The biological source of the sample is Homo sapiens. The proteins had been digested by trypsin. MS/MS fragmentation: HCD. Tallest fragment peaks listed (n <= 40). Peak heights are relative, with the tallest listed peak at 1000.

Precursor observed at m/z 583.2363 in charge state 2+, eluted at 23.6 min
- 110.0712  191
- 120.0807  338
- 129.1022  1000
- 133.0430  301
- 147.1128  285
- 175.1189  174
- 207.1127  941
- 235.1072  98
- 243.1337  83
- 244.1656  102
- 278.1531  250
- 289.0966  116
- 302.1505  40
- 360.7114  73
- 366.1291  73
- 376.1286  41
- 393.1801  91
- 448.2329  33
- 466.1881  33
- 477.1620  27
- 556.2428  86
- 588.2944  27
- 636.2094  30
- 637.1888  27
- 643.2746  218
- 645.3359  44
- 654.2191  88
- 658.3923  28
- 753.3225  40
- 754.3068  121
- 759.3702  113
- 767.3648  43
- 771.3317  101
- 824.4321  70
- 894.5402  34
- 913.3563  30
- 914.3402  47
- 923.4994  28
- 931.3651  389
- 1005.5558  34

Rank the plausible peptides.
SFC(cam)QSYDMK
Probability correct: 99%

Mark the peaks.
147.11 = y1 +K, 278.15 = y2 +M, 393.18 = y3 +D, 556.24 = y4 +Y, 643.27 = y5 +S, 771.33 = y6 +Q, 931.37 = y7 +C(cam), 466.19 = y7^2, 235.11 = b2 +SF, 129.10 = y1-H2O, 753.32 = y6-H2O, 754.31 = y6-NH3, 913.36 = y7-H2O, 914.34 = y7-NH3, 207.11 = a2, 289.10 = internal-C(cam)Q, 366.13 = internal-SYD, 376.13 = internal-C(cam)QS, 120.08 = immonium F, 133.04 = immonium C(cam)

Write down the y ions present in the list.
y1, y2, y3, y4, y5, y6 and y7.